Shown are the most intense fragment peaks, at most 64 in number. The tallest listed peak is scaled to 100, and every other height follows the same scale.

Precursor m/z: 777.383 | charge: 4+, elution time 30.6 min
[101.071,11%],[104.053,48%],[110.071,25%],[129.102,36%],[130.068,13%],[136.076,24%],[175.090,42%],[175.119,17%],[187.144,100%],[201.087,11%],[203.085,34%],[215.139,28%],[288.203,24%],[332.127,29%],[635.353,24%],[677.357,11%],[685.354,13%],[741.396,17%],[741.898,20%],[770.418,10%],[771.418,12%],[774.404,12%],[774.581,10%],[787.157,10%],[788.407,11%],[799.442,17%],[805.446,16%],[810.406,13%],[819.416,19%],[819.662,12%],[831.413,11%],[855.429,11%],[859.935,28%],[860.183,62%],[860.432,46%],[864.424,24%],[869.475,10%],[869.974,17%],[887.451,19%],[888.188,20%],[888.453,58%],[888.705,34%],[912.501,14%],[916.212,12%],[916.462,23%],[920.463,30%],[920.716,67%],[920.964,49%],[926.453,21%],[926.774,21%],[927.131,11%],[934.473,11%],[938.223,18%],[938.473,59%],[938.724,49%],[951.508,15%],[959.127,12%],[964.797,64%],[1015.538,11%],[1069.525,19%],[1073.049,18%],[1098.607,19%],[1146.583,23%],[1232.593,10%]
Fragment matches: 110.071 [immonium H], 136.076 [immonium Y], 175.119 [y1], 187.144 [a2], 215.139 [b2], 288.203 [y2], 860.432 [b16-H2O++], 864.424 [y22+++], 926.453 [y24+++], 964.797 [y25+++], 1069.525 [y9], 1232.593 [y10]
Peptide: TIDSVYSTSLRELNASHYTEAEVHDLR (confidence 90%)
Molecular formula: C133H208N38O48 | Theoretical neutral mass: 3105.5003 Da | Intensity explained: 25% | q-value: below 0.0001 | Organism: Akkermansia muciniphila | Observed mass: 3105.503 Da | Order taken from the database: T1-I2, S4-V5, Y6-H17, T19-D25

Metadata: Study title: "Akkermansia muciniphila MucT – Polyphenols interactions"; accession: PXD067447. The sample was sourced from Akkermansia muciniphila ATCC BAA-835. Recorded for this sample: strain: MucT (ATCC BAA-835); material: cells; medium: basal medium; treatment: vehicle control; time: 21 h. Protein digestion was performed with trypsin. Fragmentation: HCD; instrument: Orbitrap Exploris 480.